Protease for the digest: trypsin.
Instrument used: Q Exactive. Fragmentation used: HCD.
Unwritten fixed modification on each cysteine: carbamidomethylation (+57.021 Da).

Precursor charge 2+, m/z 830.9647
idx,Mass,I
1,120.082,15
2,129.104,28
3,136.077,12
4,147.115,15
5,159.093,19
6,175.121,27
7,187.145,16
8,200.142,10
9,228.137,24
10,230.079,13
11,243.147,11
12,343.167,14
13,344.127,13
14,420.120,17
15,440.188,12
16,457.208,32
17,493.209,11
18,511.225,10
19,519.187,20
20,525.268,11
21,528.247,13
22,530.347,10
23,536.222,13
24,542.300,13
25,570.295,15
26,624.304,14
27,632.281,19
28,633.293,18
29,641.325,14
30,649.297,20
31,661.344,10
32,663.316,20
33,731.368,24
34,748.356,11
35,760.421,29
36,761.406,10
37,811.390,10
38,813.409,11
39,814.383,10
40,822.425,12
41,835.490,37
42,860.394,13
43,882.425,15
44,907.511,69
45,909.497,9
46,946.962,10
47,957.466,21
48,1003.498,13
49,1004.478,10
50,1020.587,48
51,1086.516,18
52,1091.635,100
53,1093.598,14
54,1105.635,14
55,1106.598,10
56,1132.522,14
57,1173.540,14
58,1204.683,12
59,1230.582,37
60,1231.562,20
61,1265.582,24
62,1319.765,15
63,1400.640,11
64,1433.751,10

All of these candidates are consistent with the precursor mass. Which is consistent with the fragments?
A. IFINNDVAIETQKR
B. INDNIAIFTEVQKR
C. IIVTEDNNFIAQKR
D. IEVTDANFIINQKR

INDNIAIFTEVQKR, choice B. Counting the matched b and y ions gives 1 for A, 11 for B, 1 for C and 2 for D.

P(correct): 0.99
Matched peaks: 120.08: imm(F), 175.12: y1, 200.14: a2, 228.14: b2, 343.17: b3, 440.19: b4-NH3, 457.21: b4, 530.35: y4, 542.30: a5, 570.30: b5, 624.30: b6-NH3, 641.33: b6, 760.42: y6, 907.51: y7, 1020.59: y8, 1091.64: y9